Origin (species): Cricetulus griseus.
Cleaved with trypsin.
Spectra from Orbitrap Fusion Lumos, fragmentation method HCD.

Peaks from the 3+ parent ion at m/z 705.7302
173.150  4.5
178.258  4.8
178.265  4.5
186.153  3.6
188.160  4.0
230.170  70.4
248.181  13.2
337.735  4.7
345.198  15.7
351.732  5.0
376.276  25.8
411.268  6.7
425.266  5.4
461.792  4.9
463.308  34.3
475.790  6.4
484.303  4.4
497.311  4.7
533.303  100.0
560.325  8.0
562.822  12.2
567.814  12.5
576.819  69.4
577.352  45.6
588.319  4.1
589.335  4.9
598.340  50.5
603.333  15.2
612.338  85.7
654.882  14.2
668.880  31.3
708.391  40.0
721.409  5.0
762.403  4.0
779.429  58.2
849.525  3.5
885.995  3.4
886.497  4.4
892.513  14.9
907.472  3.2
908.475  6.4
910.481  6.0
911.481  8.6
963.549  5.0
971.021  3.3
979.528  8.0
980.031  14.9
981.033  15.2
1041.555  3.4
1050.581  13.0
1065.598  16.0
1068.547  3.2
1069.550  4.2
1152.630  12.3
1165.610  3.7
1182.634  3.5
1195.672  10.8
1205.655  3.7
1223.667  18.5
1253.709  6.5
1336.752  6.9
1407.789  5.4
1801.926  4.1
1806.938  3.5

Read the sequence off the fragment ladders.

With a charge of 3+, the precursor at m/z 705.7302 amounts to 2114.169 Da as a neutral molecule.

y series | from C-terminus | start H2O + H+ (19.018):
y1 376.276: +357.258 = K(+229.16)
y2 463.308: +87.032 = S
y3 577.352: +114.044 = N
y4 708.391: +131.039 = M
y5 779.429: +71.038 = A
y6 892.513: +113.084 = L/I
y7 963.549: +71.036 = A
y8 1050.581: +87.032 = S
y9 1165.610: +115.029 = D
Final y -> MH+: 949.57 = a stretch that the mass alone does not identify

b-ion ladder, read starting at the N-terminus, from a single proton (1.007):
b1 345.198: +344.191 = D with the terminal +229.16
b3 849.525: +504.327 = a gap, perhaps F + K(+229.16)
b5 1065.598: +216.073 = a gap, perhaps D + T, or E + S
b6 1152.630: +87.032 = S
b7 1223.667: +71.037 = A
b8 1336.752: +113.085 = L/I
b9 1407.789: +71.037 = A

The complement of y 1165.610 lies 101.05 from b 849.525: T

The steps fix [TMT6plex]-D{504.327}TDSALAMNSK[TMT6plex], where a mass stands for residues that they leave open. Leu and Ile weigh the same, so both are written L.

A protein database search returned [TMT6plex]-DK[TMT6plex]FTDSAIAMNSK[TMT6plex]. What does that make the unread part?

The gap of 504.327 is K[TMT6plex]F, calculated 504.326.
The peptide's calculated mass is 2114.165 Da.

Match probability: 99%
Assignments: 376.276 (y1) | 463.308 (y2) | 577.352 (y3) | 708.391 (y4) | 779.429 (y5) | 892.513 (y6) | 963.549 (y7) | 1050.581 (y8) | 1165.610 (y9) | 885.995 (y12++) | 345.198 (b1) | 351.732 (b2++) | 849.525 (b3) | 425.266 (b3++) | 475.790 (b4++) | 1065.598 (b5) | 533.303 (b5++) | 1152.630 (b6) | 576.819 (b6++) | 1223.667 (b7) | 612.338 (b7++) | 1336.752 (b8) | 668.880 (b8++) | 1407.789 (b9) | 560.325 (y3-NH3) | 762.403 (y5-NH3) | 567.814 (b6-H2O++) | 1205.655 (b7-H2O) | 603.333 (b7-H2O++) | 1195.672 (a7) | 721.409 (internal K[TMT6plex]FTD) | 230.170 (whole tag) | 886.497 (y12++ M+1)